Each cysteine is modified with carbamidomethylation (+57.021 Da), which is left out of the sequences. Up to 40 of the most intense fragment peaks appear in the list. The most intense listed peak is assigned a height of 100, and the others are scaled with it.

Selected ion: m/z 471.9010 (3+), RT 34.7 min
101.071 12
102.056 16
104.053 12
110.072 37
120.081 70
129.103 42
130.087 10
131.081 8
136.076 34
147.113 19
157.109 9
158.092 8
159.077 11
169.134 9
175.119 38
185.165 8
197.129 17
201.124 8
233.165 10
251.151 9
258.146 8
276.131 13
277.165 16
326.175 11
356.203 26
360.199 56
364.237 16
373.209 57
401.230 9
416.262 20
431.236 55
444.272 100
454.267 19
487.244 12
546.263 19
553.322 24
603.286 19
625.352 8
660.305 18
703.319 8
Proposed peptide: LLHFNEGGDAGQR 0.99
Molecular formula: C60H92N20O20 | Monoisotopic mass: 1412.6797 Da | Precursor mass error: +1.1 ppm | Share of listed intensity explained: 42% | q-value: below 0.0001 | Protein's organism: Ectocarpus siliculosus | Observed mass: 1412.681 Da
Assignments: immonium Q at 101.07, immonium E at 102.06, immonium H at 110.07, immonium F at 120.08, y1-H2O at 157.11, y1-NH3 at 158.09, y1 at 175.12, y3 at 360.20, b3 at 364.24, y4 at 431.24, y5 at 546.26, y6 at 603.29, b5 at 625.35, y7 at 660.31

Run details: In terms of species, the sample is from Ectocarpus siliculosus. Conditions of this sample: strain: Ec32; material: histones from isolated nuclei; extract: acid-extracted histones, SDS-PAGE gel band, protease digest. Digestion enzyme: trypsin. Run on Q Exactive HF-X, fragmented with HCD.